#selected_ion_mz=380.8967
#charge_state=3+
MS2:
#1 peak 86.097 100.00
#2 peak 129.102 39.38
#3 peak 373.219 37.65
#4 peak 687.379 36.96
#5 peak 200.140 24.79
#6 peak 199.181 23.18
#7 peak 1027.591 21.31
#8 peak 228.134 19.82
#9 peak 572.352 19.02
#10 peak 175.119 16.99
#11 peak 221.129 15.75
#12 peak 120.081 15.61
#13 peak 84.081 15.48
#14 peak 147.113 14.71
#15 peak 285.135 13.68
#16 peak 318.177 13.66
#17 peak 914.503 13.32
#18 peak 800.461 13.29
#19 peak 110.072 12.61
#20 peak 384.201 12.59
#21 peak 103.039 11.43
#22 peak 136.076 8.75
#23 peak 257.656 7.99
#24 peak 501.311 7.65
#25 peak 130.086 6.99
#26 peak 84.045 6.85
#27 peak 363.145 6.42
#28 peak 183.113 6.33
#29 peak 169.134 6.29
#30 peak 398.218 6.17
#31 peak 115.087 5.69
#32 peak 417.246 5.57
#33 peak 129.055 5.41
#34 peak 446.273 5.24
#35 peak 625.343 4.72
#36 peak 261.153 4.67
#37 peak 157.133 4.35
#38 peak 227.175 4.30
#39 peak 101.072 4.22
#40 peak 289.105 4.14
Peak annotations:
- 175.12: y1
- 373.22: y3
- 501.31: y4
- 572.35: y5
- 687.38: y6
- 800.46: y7
- 914.50: y8
- 1027.59: y9
- 227.18: b2
- 199.18: a2
- 200.14: int(AK)
- 228.13: int(LN)
- 84.08: Imm-K-17
- 86.10: Imm-L/I
Assignment: LLNLDAKPTR
Chance of being right: 99%
Modified residues: none
Chemical formula: C50H89N15O15
Monoisotopic mass: 1139.6663 Da
Mass error: +1.8 ppm
Intensity explained: 59%
Bond coverage: 8 of 9
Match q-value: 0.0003
Observed mass: 1139.668 Da

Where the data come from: The study covers Chlamydomonas reinhardtii and Saccharomyces cerevisiae. Conditions of this sample: material: cell lysate; medium: full medium with 2% glucose; extract: GFP-Trap co-immunoprecipitation, on-bead tryptic digest. Protein cleavage by trypsin. Spectra from Q Exactive HF. Fragment peaks have been charge-reduced to 1+ wherever their charge could be determined.